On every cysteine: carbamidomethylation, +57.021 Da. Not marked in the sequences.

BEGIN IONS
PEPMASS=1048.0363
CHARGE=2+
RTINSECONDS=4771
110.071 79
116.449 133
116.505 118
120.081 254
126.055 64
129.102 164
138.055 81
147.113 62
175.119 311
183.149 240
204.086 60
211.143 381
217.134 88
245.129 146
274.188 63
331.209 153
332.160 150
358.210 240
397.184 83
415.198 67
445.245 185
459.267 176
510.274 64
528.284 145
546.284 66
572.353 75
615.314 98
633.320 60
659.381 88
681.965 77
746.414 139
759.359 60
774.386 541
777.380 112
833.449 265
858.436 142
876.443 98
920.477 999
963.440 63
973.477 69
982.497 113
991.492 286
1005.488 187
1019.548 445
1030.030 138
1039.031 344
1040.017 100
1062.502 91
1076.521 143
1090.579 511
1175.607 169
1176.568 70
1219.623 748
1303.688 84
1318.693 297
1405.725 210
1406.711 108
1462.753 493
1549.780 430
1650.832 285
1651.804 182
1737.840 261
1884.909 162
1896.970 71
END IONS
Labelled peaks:
120.08	imm F
175.12	y1+
183.15	a2+
211.14	b2+
217.13	int. PF-CO
245.13	int. PF
274.19	y2+
331.21	y3+
332.16	int. PFS
358.21	b3+
445.25	b4+
459.27	y4+
510.27	y10++
528.28	b5-H2O+
546.28	b5+
572.35	y5+
615.31	b6-H2O+
633.32	b6+
659.38	y6+
746.41	y7+
759.36	b8-H2O+
777.38	b8+
833.45	y8+
858.44	b9-H2O+
876.44	b9+
920.48	y9+
982.50	y20-H2O++
991.49	y20++
1005.49	b10+
1019.55	y10+
1039.03	precursor-H2O++
1076.52	b11+
1090.58	y11+
1175.61	b12+
1219.62	y12+
1318.69	y13+
1405.73	y14+
1462.75	y15+
1549.78	y16+
1650.83	y17+
1737.84	y18+
1884.91	y19+
Possible peptides:
1. LPFSTSGSVEAVSSSSIQGVR [very strong, 99%]
Mods: none
Monoisotopic mass: 2094.0593 Da
Precursor mass error: -0.6 ppm
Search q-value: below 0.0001
Source protein: Nuclear pore protein (AXG93_4360s1360, A0A176W2U5)
Species: Marchantia polymorpha
Precursor neutral mass: 2094.058 Da
Order not fixed by the main ion series: none

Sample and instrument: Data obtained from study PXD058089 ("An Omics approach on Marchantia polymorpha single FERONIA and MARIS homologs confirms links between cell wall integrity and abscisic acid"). Sample species: Marchantia polymorpha. The sample: run type: fraction series; material: thallus with rhizoids; pooled conditions: Tak-1, Tak-2, Mpfer-1, Mpmri-1; extract: strong cation exchange fractionation; fraction: SCX fraction 8. The digestion used trypsin. Recorded with HCD fragmentation (instrument: Q Exactive Plus).